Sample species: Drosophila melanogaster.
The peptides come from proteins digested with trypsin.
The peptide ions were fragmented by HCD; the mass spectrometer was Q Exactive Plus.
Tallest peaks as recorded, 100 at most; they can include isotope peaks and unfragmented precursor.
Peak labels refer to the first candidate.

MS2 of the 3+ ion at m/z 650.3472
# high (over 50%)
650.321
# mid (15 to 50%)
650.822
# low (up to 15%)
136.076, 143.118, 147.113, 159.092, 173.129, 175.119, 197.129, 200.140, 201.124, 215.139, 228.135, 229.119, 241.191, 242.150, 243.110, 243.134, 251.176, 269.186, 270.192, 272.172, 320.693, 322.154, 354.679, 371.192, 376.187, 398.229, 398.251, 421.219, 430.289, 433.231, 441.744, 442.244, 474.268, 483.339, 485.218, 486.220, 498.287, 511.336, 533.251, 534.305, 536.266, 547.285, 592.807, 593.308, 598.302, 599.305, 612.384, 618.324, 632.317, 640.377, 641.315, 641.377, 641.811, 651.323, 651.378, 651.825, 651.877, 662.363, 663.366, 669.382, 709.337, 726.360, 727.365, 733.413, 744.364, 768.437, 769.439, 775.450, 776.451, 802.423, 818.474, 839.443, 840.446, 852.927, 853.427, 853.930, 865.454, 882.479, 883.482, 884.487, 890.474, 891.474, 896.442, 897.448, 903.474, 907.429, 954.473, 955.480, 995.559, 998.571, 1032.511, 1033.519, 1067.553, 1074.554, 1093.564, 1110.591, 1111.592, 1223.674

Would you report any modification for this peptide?
The answer is yes: oxidation on M14.

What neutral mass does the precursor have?
Subtract 1.00728 from the m/z and multiply the result by 3: 1948.020 Da.

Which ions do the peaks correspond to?
imm Y = 136.076; y1 = 175.119; internal NL-CO = 200.140; internal LD-CO = 201.124; internal LE-CO = 215.139; internal NL = 228.135; internal LD = 229.119; internal LQ = 242.150; y3^2 = 243.110; internal LE = 243.134; b5^2 = 320.693; y2 = 322.154; internal QLE = 371.192; b3 = 398.251; y3-CH4SO = 421.219; b7-NH3^2 = 433.231; b7^2 = 441.744; b7^2 iso1 = 442.244; a4 = 483.339; y3 = 485.218; y3 iso1 = 486.220; b8^2 = 498.287; b4 = 511.336; y4-CH4SO = 534.305; b9-NH3^2 = 547.285; y4 = 598.302; y4 iso1 = 599.305; a5 = 612.384; b5 = 640.377; b5 iso1 = 641.377; y5-CH4SO = 662.363; y5-CH4SO iso1 = 663.366; y5-NH3 = 709.337; y5 = 726.360; y5 iso1 = 727.365; b6 = 768.437; b6 iso1 = 769.439; y6-CH4SO = 775.450; y6-CH4SO iso1 = 776.451; y6 = 839.443; y6 iso1 = 840.446; b7-NH3 = 865.454; b7 = 882.479; b7 iso1 = 883.482; b7 iso2 = 884.487; y7-CH4SO = 890.474; y7-CH4SO iso1 = 891.474; y7 = 954.473; y7 iso1 = 955.480; b8 = 995.559; y8 = 1067.553; b9-NH3 = 1093.564; b9 = 1110.591; b9 iso1 = 1111.592; b10 = 1223.674

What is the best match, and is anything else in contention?
RLQLEQNLDLQLYM[Oxidation]R
Estimated probability: 0.99

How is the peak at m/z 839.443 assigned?
At m/z 839.443 the ion is y6, which denotes the last 6 residues (LQLYMR), charge 1+.

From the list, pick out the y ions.
y1, y2, y3, y4, y5, y6, y7 and y8.

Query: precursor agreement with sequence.
The computed m/z is 650.3473; the error is therefore -0.1 ppm.

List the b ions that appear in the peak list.
b3, b4, b5, b6, b7, b8, b9 and b10.